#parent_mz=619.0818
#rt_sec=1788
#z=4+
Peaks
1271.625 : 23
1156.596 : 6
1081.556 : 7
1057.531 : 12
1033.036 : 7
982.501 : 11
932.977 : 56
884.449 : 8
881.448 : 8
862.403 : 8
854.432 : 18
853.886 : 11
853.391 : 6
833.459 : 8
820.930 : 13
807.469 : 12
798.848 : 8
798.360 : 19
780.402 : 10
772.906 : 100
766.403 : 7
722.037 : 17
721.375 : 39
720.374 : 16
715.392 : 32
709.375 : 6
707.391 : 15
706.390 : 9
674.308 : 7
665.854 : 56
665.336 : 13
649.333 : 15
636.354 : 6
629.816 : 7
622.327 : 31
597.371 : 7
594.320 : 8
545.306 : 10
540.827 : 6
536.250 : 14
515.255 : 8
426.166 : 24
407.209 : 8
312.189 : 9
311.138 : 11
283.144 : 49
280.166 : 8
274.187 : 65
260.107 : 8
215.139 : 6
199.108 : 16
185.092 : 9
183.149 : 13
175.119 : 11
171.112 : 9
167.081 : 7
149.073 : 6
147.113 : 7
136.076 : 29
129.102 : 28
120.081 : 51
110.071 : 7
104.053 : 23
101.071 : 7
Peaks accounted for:
175.119,y1 +R
407.209,y3 +TM
536.250,y4 +E
649.333,y5 +L
720.374,y6 +A
833.459,y7 +L
884.449,y16++
932.977,y17++ +P
622.327,y17+++
1033.036,y19++ +SL
1081.556,y20++ +P
721.375,y20+++
199.108,b2 +TP
312.189,b3 +I
820.930,b16++
171.112,a2
101.071,imm. Q
104.053,imm. M
110.071,imm. H
Call: TPIPSLPGAHQRENAALALETMR
Reliability: firm
Formula: C106H177N33O33S | Theoretical neutral mass: 2472.2907 Da | Cleavages seen: 11 of 22 | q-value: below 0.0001 | Organism: Akkermansia muciniphila | Precursor neutral mass: 2472.298 Da

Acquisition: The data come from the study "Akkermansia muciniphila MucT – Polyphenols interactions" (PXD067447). In terms of species, the sample is from Akkermansia muciniphila ATCC BAA-835. Sample conditions: strain: MucT (ATCC BAA-835); material: cells; medium: basal medium; treatment: vehicle control; time: 21 h. Proteins were digested with trypsin. Acquisition: HCD on Orbitrap Exploris 480.